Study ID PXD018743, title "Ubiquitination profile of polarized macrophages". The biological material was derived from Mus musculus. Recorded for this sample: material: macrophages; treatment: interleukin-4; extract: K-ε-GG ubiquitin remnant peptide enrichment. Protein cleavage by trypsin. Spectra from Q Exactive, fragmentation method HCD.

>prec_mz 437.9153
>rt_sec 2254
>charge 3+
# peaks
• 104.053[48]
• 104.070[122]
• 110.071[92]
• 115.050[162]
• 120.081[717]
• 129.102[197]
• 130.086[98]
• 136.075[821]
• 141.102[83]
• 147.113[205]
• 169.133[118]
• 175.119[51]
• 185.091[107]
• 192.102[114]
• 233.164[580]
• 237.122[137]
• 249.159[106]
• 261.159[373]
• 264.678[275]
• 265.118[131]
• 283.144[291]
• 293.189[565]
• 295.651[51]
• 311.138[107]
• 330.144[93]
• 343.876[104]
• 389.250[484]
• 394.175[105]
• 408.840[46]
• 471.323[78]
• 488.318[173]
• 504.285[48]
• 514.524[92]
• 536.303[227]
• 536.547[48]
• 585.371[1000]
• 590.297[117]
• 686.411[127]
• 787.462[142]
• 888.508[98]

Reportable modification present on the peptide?
Yes, the following: a diglycine remnant of ubiquitin on K9.

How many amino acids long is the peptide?
10 residues long.

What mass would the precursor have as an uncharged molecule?
1310.724 Da, which is the difference m/z − 1.00728 multiplied by 3.

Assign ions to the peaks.
147.113 y1 +K; 389.250 y2 +K[GG]; 488.318 y3 +V; 585.371 y4 +P; 293.189 y4^2; 686.411 y5 +T; 787.462 y6 +T; 888.508 y7 +T; 261.159 b2 +IF; 129.102 y1-H2O; 130.086 y1-NH3; 233.164 a2; 237.122 int. YT-CO; 265.118 int. YT; 283.144 int. FY-CO; 311.138 int. FY; 120.081 immonium F; 136.075 immonium Y

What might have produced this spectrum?
1. IFYTTTPVK[GG]K [high, 99%]

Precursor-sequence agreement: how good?
Computed m/z 437.9151, giving +0.5 ppm error.

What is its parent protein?
Endoribonuclease LACTB2 (Lactb2, Q99KR3), residues 274 to 283.